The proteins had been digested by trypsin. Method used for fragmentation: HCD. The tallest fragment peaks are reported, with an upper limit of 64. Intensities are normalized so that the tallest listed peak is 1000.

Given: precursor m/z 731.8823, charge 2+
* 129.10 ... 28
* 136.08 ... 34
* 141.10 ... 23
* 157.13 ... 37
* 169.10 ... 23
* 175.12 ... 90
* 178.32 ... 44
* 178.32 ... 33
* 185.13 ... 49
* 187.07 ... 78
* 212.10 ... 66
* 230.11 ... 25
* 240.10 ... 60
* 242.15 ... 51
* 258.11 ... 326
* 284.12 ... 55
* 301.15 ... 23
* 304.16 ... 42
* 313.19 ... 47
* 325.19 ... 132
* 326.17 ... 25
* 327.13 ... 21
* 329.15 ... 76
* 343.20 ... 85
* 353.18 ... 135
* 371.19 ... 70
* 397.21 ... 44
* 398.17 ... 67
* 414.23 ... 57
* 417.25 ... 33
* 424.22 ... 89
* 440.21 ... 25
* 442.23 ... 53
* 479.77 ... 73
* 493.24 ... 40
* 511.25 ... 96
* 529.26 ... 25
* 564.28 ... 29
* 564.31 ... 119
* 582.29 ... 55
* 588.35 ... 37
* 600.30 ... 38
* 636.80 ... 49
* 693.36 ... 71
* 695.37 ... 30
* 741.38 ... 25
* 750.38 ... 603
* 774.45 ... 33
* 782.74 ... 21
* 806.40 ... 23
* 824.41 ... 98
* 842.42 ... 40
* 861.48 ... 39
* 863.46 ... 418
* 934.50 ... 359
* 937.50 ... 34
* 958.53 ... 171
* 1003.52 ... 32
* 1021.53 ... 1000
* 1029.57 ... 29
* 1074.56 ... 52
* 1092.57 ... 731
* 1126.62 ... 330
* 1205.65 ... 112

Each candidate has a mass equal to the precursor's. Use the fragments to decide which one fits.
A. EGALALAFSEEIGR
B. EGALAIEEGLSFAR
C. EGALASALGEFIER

C
Looking at matched b and y ions, we get 8 for A, 8 for B and 17 for C.

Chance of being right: 0.99
Labelled peaks:
mz,ion
157.13,int(AL-28)
175.12,y1
185.13,int(AL)
187.07,b2
230.11,a3
240.10,b3-18
242.15,int(GAL)
258.11,b3
304.16,y2
313.19,int(GALA)
343.20,a4
353.18,b4-18
371.19,b4
414.23,a5
417.25,y3
424.22,b5-18
442.23,b5
511.25,b6-18
529.26,b6
564.31,y4
582.29,b7-18
600.30,b7
693.36,y5
695.37,b8-18
750.38,y6
863.46,y7
934.50,y8
1003.52,y9-18
1021.53,y9
1074.56,y10-18
1092.57,y10
1205.65,y11